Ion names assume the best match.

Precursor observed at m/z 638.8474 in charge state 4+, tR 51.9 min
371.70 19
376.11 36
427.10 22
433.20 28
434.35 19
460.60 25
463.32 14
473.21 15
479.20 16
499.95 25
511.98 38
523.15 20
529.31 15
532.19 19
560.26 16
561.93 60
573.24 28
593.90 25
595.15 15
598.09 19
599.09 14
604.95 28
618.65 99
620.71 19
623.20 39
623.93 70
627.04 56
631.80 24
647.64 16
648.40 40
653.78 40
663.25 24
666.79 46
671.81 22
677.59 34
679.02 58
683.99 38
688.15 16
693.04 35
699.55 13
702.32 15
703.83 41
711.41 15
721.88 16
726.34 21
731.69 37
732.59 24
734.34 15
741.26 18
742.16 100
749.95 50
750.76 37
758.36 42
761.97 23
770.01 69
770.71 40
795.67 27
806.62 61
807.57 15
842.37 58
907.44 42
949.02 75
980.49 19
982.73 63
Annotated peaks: 376.11 -> y1, 523.15 -> y2, 741.26 -> y4, 623.93 -> y14³⁺, 749.95 -> b11²⁺, 806.62 -> b12²⁺, 842.37 -> b13²⁺, 666.79 -> y9²⁺ or y15³⁺
Proposed sequence: [TMT6plex]-LLVEHQAISFMLAEM[Oxidation]AM[Oxidation]K[TMT6plex]
Confidence: 0.95
Mods: a TMT 6/10/11-plex tag on the N-terminus, oxidation on M15, oxidation on M17 and a TMT 6/10/11-plex tag on K18; Formula: C108[13C]8H192N24[15N]2O31S3; Theoretical neutral mass: 2551.3618 Da; Error: -0.5 ppm; Cleavages seen: 7 of 17; Protein: Medium-chain specific acyl-CoA dehydrogenase, mitochondrial (ACADM, P11310); Taxon: Homo sapiens; Measured neutral mass: 2551.360 Da

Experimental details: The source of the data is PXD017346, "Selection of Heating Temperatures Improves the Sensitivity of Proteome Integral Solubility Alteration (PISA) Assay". Origin (species): Homo sapiens. Sample details: material: cell line lysate. Proteins were subjected to digestion with trypsin. Fragmentation: CID; instrument: Orbitrap Fusion. Low-resolution MS/MS; allow 0.5 m/z on fragment masses.